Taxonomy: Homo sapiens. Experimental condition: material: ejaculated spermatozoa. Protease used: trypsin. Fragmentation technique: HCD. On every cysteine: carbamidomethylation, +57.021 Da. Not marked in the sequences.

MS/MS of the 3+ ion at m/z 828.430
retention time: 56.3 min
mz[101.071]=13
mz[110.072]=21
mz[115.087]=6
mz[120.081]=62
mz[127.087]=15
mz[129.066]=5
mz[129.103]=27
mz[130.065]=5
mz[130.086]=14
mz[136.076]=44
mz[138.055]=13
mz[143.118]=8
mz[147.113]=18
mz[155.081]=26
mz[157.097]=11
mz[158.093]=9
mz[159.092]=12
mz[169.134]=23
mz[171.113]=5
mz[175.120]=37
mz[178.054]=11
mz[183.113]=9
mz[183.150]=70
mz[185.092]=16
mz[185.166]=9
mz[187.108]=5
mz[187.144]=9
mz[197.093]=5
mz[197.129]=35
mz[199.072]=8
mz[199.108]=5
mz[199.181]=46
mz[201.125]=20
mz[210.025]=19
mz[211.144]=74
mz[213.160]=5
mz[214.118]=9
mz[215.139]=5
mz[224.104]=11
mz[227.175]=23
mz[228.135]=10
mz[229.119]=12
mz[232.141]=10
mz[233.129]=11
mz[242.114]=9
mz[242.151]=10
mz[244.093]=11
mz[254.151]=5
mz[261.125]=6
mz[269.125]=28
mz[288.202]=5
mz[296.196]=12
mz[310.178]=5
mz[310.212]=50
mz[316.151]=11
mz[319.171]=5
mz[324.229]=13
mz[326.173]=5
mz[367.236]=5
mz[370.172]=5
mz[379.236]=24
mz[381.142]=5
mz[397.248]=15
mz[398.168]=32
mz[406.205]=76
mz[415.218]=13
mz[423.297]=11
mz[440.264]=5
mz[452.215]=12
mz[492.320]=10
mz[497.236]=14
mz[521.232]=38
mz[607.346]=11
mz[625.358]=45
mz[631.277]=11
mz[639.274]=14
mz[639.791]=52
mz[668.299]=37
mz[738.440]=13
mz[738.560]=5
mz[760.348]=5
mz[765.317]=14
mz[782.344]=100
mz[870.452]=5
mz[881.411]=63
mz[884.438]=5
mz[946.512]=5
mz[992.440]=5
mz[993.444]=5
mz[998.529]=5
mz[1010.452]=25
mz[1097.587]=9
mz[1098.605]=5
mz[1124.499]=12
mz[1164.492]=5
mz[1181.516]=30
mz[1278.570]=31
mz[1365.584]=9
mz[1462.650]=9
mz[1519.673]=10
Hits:
- LLPIVSIDIGPSPGNEVNFDSSGR | 98%
Modifications: none; Molecular formula: C109H175N29O37; Protein's organism: Homo sapiens; Residues whose order the peaks leave open: I4-I9
Ions assigned: {"y7": 782.344, "y4": 406.205, "internal-LP": 211.144, "internal-LP-28": 183.150, "y8": 881.411, "F immonium": 120.081, "y12^2": 639.791, "internal-PIV": 310.212, "a2": 199.181, "internal-PIVSID": 625.358, "y5": 521.232, "y6": 668.299, "y1": 175.120, "internal-PGNE": 398.168, "y12": 1278.570, "y11": 1181.516, "internal-PGN": 269.125, "internal-GP": 155.081, "y9": 1010.452, "b2": 227.175, "internal-SI": 201.125, "internal-PS": 185.092, "internal-PIVS": 397.248, "internal-GP-28": 127.087, "y7-17": 765.317, "internal-PGNEV": 497.236, "b3": 324.229, "internal-VSID": 415.218, "internal-ID": 229.119, "y10": 1124.499, "internal-SID": 316.151, "internal-LPIV": 423.297, "internal-NE": 244.093, "internal-PS-28": 157.097, "internal-GPS-18": 224.104, "y12-17^2": 631.277, "y2": 232.141, "y15": 1519.673, "internal-GPS": 242.114, "y1-17": 158.093, "y13": 1365.584, "y14": 1462.650, "internal-IV-28": 185.166, "internal-SI-18": 183.113, "internal-VN": 214.118, "internal-IG-28": 143.118, "internal-VS": 187.108, "internal-IG": 171.113, "y9-18+i": 993.444, "y11-17": 1164.492, "y9-18": 992.440, "y3": 319.171, "y15^2": 760.348, "internal-IV": 213.160}